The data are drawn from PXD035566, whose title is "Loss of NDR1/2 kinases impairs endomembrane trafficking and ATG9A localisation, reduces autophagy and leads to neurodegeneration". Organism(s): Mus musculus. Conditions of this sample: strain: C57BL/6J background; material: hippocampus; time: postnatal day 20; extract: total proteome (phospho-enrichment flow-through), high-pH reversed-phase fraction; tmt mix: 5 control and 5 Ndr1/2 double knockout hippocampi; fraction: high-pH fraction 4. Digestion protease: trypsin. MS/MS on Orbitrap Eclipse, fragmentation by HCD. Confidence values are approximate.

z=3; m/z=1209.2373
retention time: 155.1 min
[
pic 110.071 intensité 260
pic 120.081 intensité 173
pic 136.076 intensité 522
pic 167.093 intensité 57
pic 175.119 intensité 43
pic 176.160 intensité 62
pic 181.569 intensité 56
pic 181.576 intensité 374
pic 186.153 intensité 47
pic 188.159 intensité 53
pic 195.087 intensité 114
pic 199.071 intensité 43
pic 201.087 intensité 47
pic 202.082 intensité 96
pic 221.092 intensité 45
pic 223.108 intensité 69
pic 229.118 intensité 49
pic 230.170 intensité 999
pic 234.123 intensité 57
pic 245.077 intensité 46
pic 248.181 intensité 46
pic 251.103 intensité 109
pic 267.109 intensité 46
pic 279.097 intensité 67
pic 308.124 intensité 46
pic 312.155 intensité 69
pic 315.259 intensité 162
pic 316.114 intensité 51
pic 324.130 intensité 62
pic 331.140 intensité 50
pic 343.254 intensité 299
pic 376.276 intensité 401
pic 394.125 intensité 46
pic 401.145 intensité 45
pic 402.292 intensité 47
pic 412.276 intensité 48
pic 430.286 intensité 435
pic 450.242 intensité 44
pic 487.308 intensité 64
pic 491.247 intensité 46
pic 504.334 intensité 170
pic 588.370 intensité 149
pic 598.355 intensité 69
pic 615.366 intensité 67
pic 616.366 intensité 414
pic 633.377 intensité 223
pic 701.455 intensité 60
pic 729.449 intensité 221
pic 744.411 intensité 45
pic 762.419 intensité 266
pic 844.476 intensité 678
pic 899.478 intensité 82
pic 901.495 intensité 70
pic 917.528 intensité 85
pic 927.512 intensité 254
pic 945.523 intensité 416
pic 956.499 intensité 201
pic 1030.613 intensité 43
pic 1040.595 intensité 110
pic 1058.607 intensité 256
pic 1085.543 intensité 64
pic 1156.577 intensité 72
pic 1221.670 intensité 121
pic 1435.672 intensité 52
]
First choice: [TMT6plex]-LSWIDTLYSNFSYGAEDYDAEGHEEQK[TMT6plex] (confident, 99%)
Monoisotopic mass: 3624.6938 Da
Precursor error: -1.0 ppm
Explained intensity: 88%
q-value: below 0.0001
Species: Mus musculus
Observed mass: 3624.690 Da
Stretches of unproven order: S9-D19
Ion assignments: {"y1": 376.28, "y2": 504.33, "y3": 633.38, "y4": 762.42, "y5": 899.48, "y5++": 450.24, "y6": 956.50, "y7": 1085.54, "y8": 1156.58, "b1": 343.25, "b2": 430.29, "b3": 616.37, "b4": 729.45, "b5": 844.48, "b6": 945.52, "b7": 1058.61, "b8": 1221.67, "y2-NH3": 487.31, "y3-H2O": 615.37, "y4-H2O": 744.41, "b2-H2O": 412.28, "b3-H2O": 598.36, "b6-H2O": 927.51, "b7-H2O": 1040.60, "a1": 315.26, "a2": 402.29, "a3": 588.37, "a4": 701.46, "a6": 917.53, "a7": 1030.61, "int. GH-CO": 167.09, "int. GH": 195.09, "int. AE": 201.09, "int. SN": 202.08, "int. YG": 221.09, "int. YS-CO": 223.11, "int. ID": 229.12, "int. ED": 245.08, "int. YS": 251.10, "int. HE": 267.11, "int. DY": 279.10, "int. SYG": 308.12, "int. AED": 316.11, "int. EGH": 324.13, "int. DYD": 394.13, "immonium H": 110.07, "immonium F": 120.08, "immonium Y": 136.08, "whole tag": 230.17}